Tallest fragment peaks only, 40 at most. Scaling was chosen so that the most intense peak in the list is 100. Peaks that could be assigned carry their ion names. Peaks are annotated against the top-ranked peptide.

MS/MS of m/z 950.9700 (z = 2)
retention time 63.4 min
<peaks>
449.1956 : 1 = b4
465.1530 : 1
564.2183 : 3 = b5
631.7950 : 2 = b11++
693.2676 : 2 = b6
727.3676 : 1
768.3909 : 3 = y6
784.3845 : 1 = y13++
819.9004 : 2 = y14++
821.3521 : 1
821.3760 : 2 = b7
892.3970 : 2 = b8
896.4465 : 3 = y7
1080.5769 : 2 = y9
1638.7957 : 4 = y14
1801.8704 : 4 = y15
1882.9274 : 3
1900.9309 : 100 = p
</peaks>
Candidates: {"VYADDEKALQEFMTIK": "secure, 99%"}
Modified residues: none; Molecular formula: C85H133N19O28S; Backbone bonds with an ion: 11 of 15; Order taken from the database: F12-K16

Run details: The proteins underwent trypsin digestion.